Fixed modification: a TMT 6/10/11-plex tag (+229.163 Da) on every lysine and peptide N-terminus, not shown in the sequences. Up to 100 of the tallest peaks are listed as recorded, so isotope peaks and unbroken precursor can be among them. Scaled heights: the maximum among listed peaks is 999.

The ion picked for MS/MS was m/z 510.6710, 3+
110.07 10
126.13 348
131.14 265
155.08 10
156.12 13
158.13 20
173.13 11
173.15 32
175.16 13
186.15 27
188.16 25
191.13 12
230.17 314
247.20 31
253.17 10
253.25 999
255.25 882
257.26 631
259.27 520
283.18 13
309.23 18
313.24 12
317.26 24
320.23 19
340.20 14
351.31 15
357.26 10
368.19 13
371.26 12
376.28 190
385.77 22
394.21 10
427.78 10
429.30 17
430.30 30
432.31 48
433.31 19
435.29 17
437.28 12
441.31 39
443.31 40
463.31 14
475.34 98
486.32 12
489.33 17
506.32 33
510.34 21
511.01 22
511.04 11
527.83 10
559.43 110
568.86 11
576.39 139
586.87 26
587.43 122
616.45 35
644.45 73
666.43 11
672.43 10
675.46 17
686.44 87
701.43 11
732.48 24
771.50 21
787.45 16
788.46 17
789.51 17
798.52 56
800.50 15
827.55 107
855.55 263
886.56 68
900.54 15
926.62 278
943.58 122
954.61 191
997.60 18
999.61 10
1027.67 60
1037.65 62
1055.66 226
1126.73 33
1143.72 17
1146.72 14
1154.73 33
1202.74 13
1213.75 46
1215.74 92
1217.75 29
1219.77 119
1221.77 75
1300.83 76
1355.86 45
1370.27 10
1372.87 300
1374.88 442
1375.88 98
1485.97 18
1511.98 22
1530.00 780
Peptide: KGPGGVTVK
Match confidence: confident, 99%
Also possible: none
Elemental formula: C61[13C]12H127N14[15N]3O17 | Theoretical neutral mass: 1528.9909 Da | Measured neutral mass: 1528.991 Da | Order not fixed by the main ion series: none
Peak identities: 1530.00 prec; 126.13 tag reporter; 230.17 whole tag; 926.62 a(6); 131.14 tag reporter; 855.55 b(5); 1055.66 b(7); 954.61 b(6); 376.28 y(1); 576.39 y(3); 587.43 b(1); 943.58 y(8); 559.43 a(1); 827.55 a(5); 475.34 y(2); 644.45 b(2); 886.56 y(7); 1037.65 b(7)-H2O; 1027.67 a(7); 616.45 a(2); 1126.73 a(8); 1154.73 b(8); 732.48 y(5); 789.51 y(6); 675.46 y(4); 371.26 b(3) 2+; 568.86 b(8)-H2O 2+

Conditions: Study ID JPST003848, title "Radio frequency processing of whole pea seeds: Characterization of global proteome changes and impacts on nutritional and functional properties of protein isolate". The sample is from Lathyrus oleraceus subsp. oleraceus. The sample: material: seed protein isolate. Cleaved with trypsin. Analysis was carried out on Q Exactive.